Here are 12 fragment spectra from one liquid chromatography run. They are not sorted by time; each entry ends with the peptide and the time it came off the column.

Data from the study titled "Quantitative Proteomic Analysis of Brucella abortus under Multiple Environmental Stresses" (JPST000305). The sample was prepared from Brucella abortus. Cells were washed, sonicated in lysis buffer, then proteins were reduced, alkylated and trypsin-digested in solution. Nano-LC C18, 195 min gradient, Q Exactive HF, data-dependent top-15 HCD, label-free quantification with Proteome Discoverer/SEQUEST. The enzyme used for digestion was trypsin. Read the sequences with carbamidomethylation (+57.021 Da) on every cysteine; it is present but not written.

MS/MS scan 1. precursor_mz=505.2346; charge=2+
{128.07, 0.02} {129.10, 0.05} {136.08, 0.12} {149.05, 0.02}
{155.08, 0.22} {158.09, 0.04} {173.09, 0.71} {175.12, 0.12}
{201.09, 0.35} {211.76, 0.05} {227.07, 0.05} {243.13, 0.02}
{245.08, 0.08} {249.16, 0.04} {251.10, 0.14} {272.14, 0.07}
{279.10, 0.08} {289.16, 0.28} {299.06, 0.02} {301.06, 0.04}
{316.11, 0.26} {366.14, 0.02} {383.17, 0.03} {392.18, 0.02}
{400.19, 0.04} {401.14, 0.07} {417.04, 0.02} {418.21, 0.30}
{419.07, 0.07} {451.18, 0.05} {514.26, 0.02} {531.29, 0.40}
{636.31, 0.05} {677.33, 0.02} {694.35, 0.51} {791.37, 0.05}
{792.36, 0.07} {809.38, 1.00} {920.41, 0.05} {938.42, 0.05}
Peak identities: y6 = 809.38 | a2 = 173.09 | y5 = 694.35 | y4 = 531.29 | b2 = 201.09 | y3 = 418.21 | y2 = 289.16 | b3 = 316.11 | internal DY-CO = 251.10 | imm. Y = 136.08 | y1 = 175.12 | internal ED = 245.08 | internal DY = 279.10 | y6-NH3 = 792.36 | y2-NH3 = 272.14 | y7 = 938.42 | y7-H2O = 920.41 | y6-H2O = 791.37 | internal ED-H2O = 227.07 | y3-H2O = 400.19 | y1-NH3 = 158.09 | y4-NH3 = 514.26 | internal LE = 243.13 | internal DYL = 392.18 | y5-NH3 = 677.33
Best candidate: AEDYLENR
P(correct): 99%
RT: 26.9 min

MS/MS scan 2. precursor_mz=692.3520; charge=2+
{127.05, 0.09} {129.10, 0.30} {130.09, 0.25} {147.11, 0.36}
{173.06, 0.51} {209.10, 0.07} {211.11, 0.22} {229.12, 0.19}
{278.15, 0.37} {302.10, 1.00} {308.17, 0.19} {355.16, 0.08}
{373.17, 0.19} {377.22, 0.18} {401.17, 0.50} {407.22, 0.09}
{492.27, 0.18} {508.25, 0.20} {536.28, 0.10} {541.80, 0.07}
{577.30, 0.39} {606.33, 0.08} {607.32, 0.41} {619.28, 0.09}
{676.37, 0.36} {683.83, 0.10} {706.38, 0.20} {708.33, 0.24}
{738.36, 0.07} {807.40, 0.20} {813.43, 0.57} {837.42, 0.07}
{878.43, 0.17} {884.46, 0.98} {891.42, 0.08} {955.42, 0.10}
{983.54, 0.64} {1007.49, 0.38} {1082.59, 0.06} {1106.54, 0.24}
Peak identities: b3 = 302.10 | y8 = 884.46 | y9 = 983.54 | y7 = 813.43 | b2 = 173.06 | b4 = 401.17 | y5 = 577.30 | b10 = 1007.49 | y2 = 278.15 | y1 = 147.11 | y6 = 676.37 | y1-H2O = 129.10 | y1-NH3 = 130.09 | b11 = 1106.54 | b7 = 708.33 | b8 = 807.40 | a4 = 373.17 | internal EV = 229.12 | internal VAH = 308.17 | y3 = 377.22 | y9(2+) = 492.27 | b9 = 878.43 | precursor-NH3(2+) = 683.83 | y7(2+) = 407.22 | y11(2+) = 606.33 | y10(2+) = 541.80 | internal AH = 209.10 | y10 = 1082.59
Best candidate: GDEVVAHVAEVMK
P(correct): 99%
RT: 45.0 min

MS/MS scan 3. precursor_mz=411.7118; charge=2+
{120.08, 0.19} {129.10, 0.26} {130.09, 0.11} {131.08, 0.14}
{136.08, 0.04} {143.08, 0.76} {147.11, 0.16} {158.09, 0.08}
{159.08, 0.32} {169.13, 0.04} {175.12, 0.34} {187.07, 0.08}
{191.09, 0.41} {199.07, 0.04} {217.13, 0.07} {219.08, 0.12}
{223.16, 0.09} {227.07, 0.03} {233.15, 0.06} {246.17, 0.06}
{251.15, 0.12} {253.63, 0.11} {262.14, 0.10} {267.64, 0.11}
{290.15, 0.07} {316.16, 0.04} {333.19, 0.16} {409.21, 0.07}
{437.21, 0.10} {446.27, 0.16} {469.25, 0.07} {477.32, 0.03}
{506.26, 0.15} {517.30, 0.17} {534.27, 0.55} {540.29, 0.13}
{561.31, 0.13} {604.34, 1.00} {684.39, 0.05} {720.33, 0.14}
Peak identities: y6 = 604.34 | a2 = 191.09 | y1 = 175.12 | y3 = 333.19 | y4 = 446.27 | b2 = 219.08 | y1-NH3 = 158.09 | y3-NH3 = 316.16
Best candidate: SMSALSAR
P(correct): 99%
RT: 22.4 min

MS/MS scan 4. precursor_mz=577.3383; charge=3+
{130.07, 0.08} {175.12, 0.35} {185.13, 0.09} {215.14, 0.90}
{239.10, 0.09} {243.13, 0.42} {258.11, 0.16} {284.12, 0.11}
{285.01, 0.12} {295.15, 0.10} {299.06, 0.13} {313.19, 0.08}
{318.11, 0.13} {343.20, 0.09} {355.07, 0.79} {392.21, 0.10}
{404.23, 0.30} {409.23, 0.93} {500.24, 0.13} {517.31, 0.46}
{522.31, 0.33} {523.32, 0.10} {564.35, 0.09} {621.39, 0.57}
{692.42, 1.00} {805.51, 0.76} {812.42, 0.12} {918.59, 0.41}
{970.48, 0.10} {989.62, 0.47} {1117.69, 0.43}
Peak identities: y6 = 692.42 | y3 = 409.23 | a2 = 215.14 | y7 = 805.51 | y5 = 621.39 | y9 = 989.62 | y10 = 1117.69 | b2 = 243.13 | y8 = 918.59 | y1 = 175.12 | y4 = 522.31 | internal AAD = 258.11 | b5 = 500.24 | b8 = 812.42 | y2-NH3 = 295.15 | y3-NH3 = 392.21 | internal AL = 185.13 | internal IQA = 313.19
Best candidate: LEAADIQALLAVLPHR
P(correct): 99%
RT: 75.0 min

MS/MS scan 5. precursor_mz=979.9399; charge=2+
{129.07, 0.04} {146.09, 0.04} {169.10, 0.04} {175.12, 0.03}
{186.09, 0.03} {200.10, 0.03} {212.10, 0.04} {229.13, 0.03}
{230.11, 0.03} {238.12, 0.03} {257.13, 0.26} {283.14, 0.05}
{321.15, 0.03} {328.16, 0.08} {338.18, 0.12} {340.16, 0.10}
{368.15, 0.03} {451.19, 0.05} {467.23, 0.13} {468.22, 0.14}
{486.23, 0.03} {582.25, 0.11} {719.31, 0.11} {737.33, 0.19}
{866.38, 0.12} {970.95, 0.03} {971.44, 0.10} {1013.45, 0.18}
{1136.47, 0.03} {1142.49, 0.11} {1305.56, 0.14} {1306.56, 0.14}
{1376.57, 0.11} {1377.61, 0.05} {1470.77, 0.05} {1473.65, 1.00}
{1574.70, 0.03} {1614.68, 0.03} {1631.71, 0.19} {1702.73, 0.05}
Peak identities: y11 = 1473.65 | b3 = 257.13 | y11(2+) = 737.33 | y13 = 1631.71 | y7 = 1013.45 | y9 iso1 = 1306.56 | y9 = 1305.56 | b6-H2O = 468.22 | y3 = 467.23 | y2 = 338.18 | y6 = 866.38 | y10 = 1376.57 | y8 = 1142.49 | y5 = 719.31 | y4 = 582.25 | b4 = 328.16 | b13 = 1377.61 | y14 = 1702.73 | internal PA = 169.10 | b2 = 129.07 | internal AGT-H2O = 212.10 | b6 = 486.23 | a3 = 229.13 | y12 = 1574.70 | y13-NH3 = 1614.68 | internal GQ = 186.09 | b5-NH3 = 368.15 | y1 = 175.12 | internal QA = 200.10 | y2-NH3 = 321.15 | internal AGT = 230.11
Best candidate: AGQAGTPAYEFFHDEYR
P(correct): 99%
RT: 53.3 min

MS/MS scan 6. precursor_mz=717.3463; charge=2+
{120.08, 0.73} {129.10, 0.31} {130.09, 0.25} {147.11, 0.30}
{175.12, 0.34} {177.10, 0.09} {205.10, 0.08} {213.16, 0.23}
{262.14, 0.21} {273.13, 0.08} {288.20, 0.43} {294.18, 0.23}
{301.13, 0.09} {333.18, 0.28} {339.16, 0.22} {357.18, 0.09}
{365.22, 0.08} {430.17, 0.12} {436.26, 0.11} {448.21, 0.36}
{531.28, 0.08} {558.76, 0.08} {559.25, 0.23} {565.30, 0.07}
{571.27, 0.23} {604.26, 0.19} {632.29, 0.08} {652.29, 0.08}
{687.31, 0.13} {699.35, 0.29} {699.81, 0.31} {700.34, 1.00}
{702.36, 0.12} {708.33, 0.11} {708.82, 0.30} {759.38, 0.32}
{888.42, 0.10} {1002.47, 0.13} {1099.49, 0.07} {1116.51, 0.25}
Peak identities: imm. F = 120.08 | y7 = 759.38 | y1-H2O = 129.10 | y1 = 147.11 | y10 = 1116.51 | y1-NH3 = 130.09 | y2 = 294.18 | y9 = 1002.47 | y6 = 702.36 | y4 = 436.26 | y8 = 888.42 | y3 = 365.22 | y10(2+) = 558.76 | y11(2+) = 632.29 | y12-NH3(2+) = 652.29 | y10-NH3 = 1099.49 | y5 = 565.30
Best candidate: LGFNNEGHEAAFK
P(correct): 99%
RT: 35.6 min

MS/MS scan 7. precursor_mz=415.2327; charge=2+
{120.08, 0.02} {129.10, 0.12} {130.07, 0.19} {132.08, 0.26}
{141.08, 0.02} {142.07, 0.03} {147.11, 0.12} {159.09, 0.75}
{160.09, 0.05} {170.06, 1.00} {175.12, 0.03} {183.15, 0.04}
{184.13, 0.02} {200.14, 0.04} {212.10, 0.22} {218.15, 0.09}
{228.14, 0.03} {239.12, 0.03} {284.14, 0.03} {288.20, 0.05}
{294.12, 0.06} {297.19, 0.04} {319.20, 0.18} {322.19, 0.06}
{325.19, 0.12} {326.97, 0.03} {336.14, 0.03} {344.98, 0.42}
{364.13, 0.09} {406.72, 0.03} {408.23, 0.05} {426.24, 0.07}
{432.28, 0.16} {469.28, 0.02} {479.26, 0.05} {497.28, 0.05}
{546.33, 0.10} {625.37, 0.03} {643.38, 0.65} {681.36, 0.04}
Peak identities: imm. W = 159.09 | y6 = 643.38 | internal PN = 212.10 | y3 = 319.20 | y4 = 432.28 | internal PNI = 325.19 | y1 = 147.11 | y1-H2O = 129.10 | y5 = 546.33 | y2 = 218.15 | internal PNIT = 426.24 | y6(2+) = 322.19 | internal PNITA = 497.28 | y2-H2O = 200.14 | y6-H2O = 625.37 | precursor-NH3(2+) = 406.72 | internal NI = 228.14 | b2 = 284.14
Best candidate: WPNITAK
P(correct): 99%
RT: 40.5 min

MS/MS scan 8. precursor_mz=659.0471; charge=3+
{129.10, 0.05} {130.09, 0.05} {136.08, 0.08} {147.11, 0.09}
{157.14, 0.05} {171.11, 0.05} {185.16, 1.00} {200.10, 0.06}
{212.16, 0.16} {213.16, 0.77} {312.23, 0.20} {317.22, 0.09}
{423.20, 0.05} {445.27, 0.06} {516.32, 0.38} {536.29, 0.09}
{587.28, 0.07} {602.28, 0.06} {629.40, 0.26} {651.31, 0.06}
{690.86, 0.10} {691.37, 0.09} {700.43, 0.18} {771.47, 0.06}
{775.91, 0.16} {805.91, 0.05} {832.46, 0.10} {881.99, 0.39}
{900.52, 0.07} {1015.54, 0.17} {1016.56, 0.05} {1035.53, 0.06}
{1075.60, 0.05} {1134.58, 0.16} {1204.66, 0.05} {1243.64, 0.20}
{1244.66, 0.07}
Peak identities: a2 = 185.16 | b2 = 213.16 | y17(2+) = 881.99 | y5 = 516.32 | y6 = 629.40 | y12 = 1243.64 | b3 = 312.23 | y7 = 700.43 | y10 = 1015.54 | y15(2+) = 775.91 | y16(2+) = 832.46 | y13(2+) = 690.86 | y1 = 147.11 | y3 = 317.22 | y9 = 900.52 | y8 = 771.47 | y4 = 445.27 | internal AQ = 200.10 | y1-NH3 = 130.09 | internal GLHD = 423.20 | b11 = 1204.66 | b10 = 1075.60 | y1-H2O = 129.10 | internal IG = 171.11
Best candidate: LVVIGLHDIDEAAIAQAVK
P(correct): 99%
RT: 65.4 min

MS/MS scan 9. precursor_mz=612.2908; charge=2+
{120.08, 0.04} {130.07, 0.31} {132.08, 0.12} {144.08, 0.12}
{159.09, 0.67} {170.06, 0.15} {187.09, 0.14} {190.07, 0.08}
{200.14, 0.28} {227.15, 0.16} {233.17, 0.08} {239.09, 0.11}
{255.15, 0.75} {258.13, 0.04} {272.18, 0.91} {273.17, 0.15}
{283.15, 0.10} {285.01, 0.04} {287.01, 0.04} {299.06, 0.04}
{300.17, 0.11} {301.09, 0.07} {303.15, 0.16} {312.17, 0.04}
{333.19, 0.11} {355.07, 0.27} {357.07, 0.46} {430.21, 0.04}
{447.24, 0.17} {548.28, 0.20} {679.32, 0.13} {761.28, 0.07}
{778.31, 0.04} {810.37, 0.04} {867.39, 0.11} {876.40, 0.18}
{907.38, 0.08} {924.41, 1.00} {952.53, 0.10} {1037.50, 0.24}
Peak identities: y8 = 924.41 | a2 = 272.18 | imm. W = 159.09 | y9 = 1037.50 | y4 = 548.28 | y3 = 447.24 | y5 = 679.32 | y2 = 333.19 | y7 = 867.39 | b2 = 300.17 | y8-NH3 = 907.38 | y3-NH3 = 430.21 | y6 = 810.37
Best candidate: WLGGMMTNWK
P(correct): 99%
RT: 62.5 min

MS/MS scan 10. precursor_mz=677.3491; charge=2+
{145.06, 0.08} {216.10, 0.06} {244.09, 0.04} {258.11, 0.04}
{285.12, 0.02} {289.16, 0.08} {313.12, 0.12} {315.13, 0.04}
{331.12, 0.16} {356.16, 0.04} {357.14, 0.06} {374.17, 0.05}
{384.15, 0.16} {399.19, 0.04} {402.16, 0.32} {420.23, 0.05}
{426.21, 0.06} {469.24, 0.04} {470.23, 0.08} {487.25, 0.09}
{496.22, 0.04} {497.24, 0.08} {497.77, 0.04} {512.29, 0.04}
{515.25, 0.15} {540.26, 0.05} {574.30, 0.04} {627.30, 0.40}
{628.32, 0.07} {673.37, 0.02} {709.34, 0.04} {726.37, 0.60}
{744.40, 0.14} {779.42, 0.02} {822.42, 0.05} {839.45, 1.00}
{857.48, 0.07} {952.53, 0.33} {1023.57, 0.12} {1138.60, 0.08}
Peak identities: y8 = 839.45 | y7 = 726.37 | y6 = 627.30 | y9 = 952.53 | b5 = 402.16 | b5-H2O = 384.15 | b4 = 331.12 | b6 = 515.25 | b4-H2O = 313.12 | y10 = 1023.57 | a6 = 487.25 | b6-H2O = 497.24 | y11 = 1138.60 | b2 = 145.06 | y3 = 289.16 | b3 = 216.10 | y8-NH3 = 822.42 | a5 = 374.17 | y5 = 540.26 | y8(2+) = 420.23 | y10(2+) = 512.29 | internal GADA = 315.13 | y7-NH3 = 709.34 | internal ADA = 258.11 | internal GAD = 244.09
Best candidate: SGADAIIVSNHGGR
P(correct): 99%
Probable co-eluting peptide: VSGDHIAVVGENR, charge 2, m/z 676.85; its peaks: b5 = 496.22 | y5 = 574.30 | y6 = 673.37 | y7 = 744.40 | y8 = 857.48
RT: 24.9 min

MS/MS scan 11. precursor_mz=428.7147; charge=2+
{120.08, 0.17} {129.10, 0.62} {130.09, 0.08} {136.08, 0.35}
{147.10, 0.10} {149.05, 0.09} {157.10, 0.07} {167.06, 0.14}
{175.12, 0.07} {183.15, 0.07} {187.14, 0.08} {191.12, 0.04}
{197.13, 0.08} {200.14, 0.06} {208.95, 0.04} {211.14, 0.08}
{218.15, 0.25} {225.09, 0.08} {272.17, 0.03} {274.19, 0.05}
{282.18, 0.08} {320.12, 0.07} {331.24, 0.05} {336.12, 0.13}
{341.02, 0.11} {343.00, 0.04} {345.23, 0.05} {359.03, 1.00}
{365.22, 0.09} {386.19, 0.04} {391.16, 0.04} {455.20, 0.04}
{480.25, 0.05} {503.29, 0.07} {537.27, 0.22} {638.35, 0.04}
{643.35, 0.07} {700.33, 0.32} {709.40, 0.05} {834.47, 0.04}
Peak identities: a2 = 129.10 | imm. Y = 136.08 | y6 = 700.33 | y2 = 218.15 | y5 = 537.27 | imm. F = 120.08 | internal YGD = 336.12 | y3 = 365.22 | internal GDF = 320.12 | y2-H2O = 200.14 | y4 = 480.25 | internal GDFA = 391.16
Best candidate: GVYGDFAK
P(correct): 99%
RT: 33.3 min

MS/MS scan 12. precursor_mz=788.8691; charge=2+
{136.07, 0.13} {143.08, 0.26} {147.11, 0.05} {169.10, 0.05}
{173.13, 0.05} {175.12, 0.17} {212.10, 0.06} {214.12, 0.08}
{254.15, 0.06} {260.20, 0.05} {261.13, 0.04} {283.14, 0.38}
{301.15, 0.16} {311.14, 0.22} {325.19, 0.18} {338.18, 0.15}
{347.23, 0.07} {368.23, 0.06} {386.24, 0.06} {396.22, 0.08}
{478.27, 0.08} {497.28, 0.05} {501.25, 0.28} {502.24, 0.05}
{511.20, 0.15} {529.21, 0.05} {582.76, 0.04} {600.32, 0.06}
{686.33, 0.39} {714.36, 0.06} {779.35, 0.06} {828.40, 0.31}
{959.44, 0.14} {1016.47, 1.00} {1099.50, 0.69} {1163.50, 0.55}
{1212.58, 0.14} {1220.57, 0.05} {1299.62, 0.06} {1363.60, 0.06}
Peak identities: y8 = 1016.47 | y9-CH4SO = 1099.50 | y9 = 1163.50 | b4-H2O = 283.14 | y6 = 828.40 | y3 = 501.25 | b2 = 143.08 | y1 = 175.12 | b4 = 301.15 | y2 = 338.18 | y10-CH4SO = 1212.58 | y7 = 959.44 | b5-H2O = 396.22 | b3 = 214.12 | y4 = 600.32 | y5 = 714.36 | y11-CH4SO = 1299.62 | internal IM[+15.9949] = 261.13
Best candidate: AAASIM[+15.9949]GMNNVYYR
P(correct): 99%
RT: 43.3 min